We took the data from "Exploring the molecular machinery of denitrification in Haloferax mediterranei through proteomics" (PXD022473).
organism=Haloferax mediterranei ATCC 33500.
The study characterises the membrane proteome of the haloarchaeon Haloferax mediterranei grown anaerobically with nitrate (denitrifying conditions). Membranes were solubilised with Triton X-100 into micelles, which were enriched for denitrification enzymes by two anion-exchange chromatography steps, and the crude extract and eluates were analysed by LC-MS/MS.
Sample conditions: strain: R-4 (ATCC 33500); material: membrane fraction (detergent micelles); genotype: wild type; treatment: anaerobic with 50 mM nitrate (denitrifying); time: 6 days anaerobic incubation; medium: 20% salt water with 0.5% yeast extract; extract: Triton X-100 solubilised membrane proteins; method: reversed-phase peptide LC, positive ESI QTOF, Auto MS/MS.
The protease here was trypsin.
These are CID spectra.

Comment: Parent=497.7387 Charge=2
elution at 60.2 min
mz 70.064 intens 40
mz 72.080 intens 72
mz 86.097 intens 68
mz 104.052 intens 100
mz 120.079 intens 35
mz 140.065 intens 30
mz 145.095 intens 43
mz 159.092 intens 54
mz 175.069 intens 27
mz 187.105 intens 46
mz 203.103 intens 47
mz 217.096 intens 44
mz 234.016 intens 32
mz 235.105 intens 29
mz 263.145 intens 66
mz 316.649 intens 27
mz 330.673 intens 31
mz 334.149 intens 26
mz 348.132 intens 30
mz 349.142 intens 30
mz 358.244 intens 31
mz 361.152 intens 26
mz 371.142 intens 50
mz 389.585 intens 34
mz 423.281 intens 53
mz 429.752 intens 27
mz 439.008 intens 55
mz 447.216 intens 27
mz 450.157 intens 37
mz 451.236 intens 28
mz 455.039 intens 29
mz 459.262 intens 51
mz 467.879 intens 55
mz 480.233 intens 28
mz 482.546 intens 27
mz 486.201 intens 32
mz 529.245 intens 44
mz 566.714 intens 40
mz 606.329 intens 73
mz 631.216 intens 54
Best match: DSWFNAVR - 90%
PTMs: none
Theoretical neutral mass: 993.4668 Da
Mass error: -4.0 ppm
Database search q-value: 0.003
Residues whose order the peaks leave open: D1-W3, N5-R8
Peak annotations:
- 72.080: V immonium
- 120.079: F immonium
- 159.092: W immonium
- 175.069: a2
- 361.152: a3
- 371.142: b3-H2O
- 459.262: y4
- 606.329: y5